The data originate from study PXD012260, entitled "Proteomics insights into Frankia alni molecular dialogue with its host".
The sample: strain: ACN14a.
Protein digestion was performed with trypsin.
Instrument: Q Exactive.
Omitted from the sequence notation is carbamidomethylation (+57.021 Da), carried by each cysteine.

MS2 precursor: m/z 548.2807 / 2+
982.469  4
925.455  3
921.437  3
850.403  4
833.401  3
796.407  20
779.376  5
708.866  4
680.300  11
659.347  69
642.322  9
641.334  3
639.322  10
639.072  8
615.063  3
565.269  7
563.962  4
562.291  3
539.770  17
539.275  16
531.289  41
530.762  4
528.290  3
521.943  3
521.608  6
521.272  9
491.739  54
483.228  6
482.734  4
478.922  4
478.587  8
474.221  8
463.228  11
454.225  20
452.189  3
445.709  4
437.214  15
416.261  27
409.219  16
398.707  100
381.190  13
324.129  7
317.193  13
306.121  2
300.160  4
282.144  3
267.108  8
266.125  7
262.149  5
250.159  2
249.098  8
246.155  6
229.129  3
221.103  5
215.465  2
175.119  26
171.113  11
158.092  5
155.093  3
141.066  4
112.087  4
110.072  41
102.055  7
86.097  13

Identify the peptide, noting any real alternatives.
#1 LGEHQDVAAR (confidence 99%)

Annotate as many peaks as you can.
175.119 [y1]; 246.155 [y2]; 317.193 [y3]; 416.261 [y4]; 531.289 [y5]; 659.347 [y6]; 796.407 [y7]; 398.707 [y7²⁺]; 925.455 [y8]; 463.228 [y8²⁺]; 982.469 [y9]; 491.739 [y9²⁺]; 171.113 [b2]; 437.214 [b4]; 565.269 [b5]; 680.300 [b6]; 850.403 [b8]; 921.437 [b9]; 158.092 [y1-NH3]; 229.129 [y2-NH3]; 641.334 [y6-H2O]; 642.322 [y6-NH3]; 454.225 [y8-H2O²⁺]; 482.734 [y9-H2O²⁺]; 483.228 [y9-NH3²⁺]; 282.144 [b3-H2O]; 409.219 [a4]; 539.275 [precursor-H2O²⁺]; 539.770 [precursor-NH3²⁺]; 249.098 [int EH-H2O]; 266.125 [int HQ]; 267.108 [int EH]; 306.121 [int GEH-H2O]; 324.129 [int GEH]; 452.189 [int GEHQ]; 86.097 [Imm-L/I]; 102.055 [Imm-E]; 110.072 [Imm-H]; 112.087 [Imm-R-NH3]

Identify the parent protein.
Acyl-CoA transferases/carnitine dehydratase (FRAAL4675, Q0RGR9), residues 374 to 383.